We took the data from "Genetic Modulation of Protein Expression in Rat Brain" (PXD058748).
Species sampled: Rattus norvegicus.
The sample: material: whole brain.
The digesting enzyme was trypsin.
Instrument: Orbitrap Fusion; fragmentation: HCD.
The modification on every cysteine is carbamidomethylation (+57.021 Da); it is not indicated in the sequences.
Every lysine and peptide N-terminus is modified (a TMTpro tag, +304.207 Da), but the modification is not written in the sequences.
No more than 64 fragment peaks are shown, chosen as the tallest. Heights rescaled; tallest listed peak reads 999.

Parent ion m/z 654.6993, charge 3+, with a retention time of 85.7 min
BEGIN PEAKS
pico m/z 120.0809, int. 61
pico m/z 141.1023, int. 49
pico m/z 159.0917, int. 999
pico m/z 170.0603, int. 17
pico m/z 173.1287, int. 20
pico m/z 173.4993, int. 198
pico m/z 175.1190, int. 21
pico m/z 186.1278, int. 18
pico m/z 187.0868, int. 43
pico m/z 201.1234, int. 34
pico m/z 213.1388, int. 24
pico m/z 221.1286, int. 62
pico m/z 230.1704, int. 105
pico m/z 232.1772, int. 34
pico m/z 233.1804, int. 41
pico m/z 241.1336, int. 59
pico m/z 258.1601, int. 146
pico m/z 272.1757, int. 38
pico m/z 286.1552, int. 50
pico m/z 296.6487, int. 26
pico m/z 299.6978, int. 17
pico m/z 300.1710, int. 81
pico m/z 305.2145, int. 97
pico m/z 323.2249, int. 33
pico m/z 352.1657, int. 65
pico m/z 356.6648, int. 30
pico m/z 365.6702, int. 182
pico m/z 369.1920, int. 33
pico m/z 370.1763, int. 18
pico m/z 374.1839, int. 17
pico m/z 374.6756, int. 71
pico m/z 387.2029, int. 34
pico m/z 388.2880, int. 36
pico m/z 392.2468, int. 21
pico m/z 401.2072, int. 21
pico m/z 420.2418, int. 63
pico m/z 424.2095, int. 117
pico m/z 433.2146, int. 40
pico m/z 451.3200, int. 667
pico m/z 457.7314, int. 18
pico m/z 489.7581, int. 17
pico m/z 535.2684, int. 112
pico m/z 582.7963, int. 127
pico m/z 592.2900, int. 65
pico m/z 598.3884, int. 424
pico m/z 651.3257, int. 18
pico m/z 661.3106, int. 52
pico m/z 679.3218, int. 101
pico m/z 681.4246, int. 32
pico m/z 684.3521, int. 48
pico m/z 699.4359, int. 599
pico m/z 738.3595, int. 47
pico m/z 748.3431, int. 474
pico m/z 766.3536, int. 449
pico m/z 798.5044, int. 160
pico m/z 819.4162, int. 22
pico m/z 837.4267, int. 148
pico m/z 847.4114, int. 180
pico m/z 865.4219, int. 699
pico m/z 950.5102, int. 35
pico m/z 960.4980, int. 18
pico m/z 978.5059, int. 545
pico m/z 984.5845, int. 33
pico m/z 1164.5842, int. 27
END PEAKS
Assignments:
| m/z | ion |
|---|---|
| 451.32 | y1+ +K |
| 598.39 | y2+ +F |
| 299.70 | y2++ |
| 699.44 | y3+ +T |
| 798.50 | y4+ +V |
| 984.58 | y5+ +W |
| 420.24 | b1+ +D |
| 535.27 | b2+ +D |
| 592.29 | b3+ +G |
| 679.32 | b4+ +S |
| 766.35 | b5+ +S |
| 865.42 | b6+ +V |
| 978.51 | b7+ +I |
| 1164.58 | b8+ +W |
| 681.42 | y3-H2O+ |
| 661.31 | b4-H2O+ |
| 748.34 | b5-H2O+ |
| 847.41 | b6-H2O+ |
| 960.50 | b7-H2O+ |
| 392.25 | a1+ |
| 651.33 | a4+ |
| 738.36 | a5+ |
| 837.43 | a6+ |
| 950.51 | a7+ |
| 173.13 | internal-VT-CO |
| 201.12 | internal-VT |
| 258.16 | internal-WV-CO |
| 272.18 | internal-IW-CO |
| 286.16 | internal-WV |
| 300.17 | internal-IW |
| 369.19 | internal-WVT-H2O |
| 387.20 | internal-WVT |
| 120.08 | immonium F |
| 159.09 | immonium W |
| 305.21 | whole tag |
Ranking:
1) DDGSSVIWVTFK [99%]
Chemical formula: C78[13C]14H142N16[15N]4O26 | Error: +0.3 ppm | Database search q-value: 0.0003 | From protein: Coactosin-like protein (Cotl1, B0BNA5) | Location: 19-30 | Species: Rattus norvegicus | Observed mass: 1961.076 Da | Order not fixed by the main ion series: none